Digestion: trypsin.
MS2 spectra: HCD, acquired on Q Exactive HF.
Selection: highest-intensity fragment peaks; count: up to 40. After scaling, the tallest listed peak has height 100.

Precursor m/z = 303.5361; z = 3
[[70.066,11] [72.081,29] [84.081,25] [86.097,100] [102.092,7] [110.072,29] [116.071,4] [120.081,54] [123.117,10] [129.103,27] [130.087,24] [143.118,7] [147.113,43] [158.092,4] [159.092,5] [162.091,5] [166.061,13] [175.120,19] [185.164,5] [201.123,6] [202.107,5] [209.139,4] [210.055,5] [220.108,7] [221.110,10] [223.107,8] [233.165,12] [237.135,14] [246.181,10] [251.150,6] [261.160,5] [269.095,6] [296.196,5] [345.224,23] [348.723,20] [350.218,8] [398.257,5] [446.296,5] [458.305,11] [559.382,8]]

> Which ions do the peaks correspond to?
* 147.113 = y1
* 246.181 = y2
* 446.296 = y4
* 559.382 = y5
* 348.723 = y6^2
* 398.257 = y7^2
* 350.218 = b3
* 129.103 = y1-H2O
* 130.087 = y1-NH3
* 185.164 = a2
* 201.123 = int(LS)
* 209.139 = int(VH-CO)
* 237.135 = int(VH)
* 251.150 = int(HL)
* 72.081 = Imm-V
* 84.081 = Imm-K-NH3
* 86.097 = Imm-L/I
* 110.072 = Imm-H

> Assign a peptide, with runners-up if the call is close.
LVHLSLVK, probability 99%

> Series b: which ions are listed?
b3.

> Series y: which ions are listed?
y1, y2, y4, y5, y6 and y7.